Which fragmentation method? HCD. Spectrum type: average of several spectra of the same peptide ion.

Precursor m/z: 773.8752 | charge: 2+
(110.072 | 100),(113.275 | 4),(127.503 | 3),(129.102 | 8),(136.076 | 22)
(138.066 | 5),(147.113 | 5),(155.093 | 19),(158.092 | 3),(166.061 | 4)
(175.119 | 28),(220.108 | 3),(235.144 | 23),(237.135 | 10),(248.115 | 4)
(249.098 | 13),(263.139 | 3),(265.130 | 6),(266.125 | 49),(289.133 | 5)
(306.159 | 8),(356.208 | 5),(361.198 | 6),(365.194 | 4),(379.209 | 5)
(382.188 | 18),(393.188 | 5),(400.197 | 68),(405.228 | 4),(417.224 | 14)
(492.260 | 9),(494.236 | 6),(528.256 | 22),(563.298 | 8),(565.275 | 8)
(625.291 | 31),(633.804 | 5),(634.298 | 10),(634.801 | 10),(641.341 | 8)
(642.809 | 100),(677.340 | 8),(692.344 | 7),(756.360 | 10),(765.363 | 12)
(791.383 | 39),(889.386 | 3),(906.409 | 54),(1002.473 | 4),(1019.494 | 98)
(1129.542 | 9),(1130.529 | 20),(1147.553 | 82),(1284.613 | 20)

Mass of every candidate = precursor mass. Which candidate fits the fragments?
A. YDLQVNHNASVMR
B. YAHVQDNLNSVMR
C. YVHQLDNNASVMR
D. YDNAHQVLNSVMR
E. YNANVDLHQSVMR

C, sequence YVHQLDNNASVMR. b and y ions with a match: 8 for A, 7 for B, 17 for C, 6 for D and 6 for E.

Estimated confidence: near certain
Peak annotations: 110.072 = imm(H), 136.076 = imm(Y), 158.092 = y(1)-NH3, 175.119 = y(1), 235.144 = a(2), 237.135 = internal-VH, 263.139 = b(2), 266.125 = internal-HQ, 289.133 = y(2)-NH3, 306.159 = y(2), 365.194 = internal-VHQ, 379.209 = internal-HQL, 382.188 = b(3)-H2O, 400.197 = b(3), 405.228 = y(3), 492.260 = y(4), 494.236 = internal-HQLD, 528.256 = b(4), 563.298 = y(5), 565.275 = y(10)-H2O 2+, 633.804 = y(11)-H2O 2+, 634.298 = y(11)-NH3 2+, 634.801 = y(11)-NH3 2+ iso1, 641.341 = b(5), 642.809 = y(11) 2+, 677.340 = y(6), 692.344 = y(12) 2+, 765.363 = p-NH3 2+, 791.383 = y(7), 889.386 = y(8)-NH3, 906.409 = y(8), 1002.473 = y(9)-NH3, 1019.494 = y(9), 1129.542 = y(10)-H2O, 1130.529 = y(10)-NH3, 1147.553 = y(10), 1284.613 = y(11)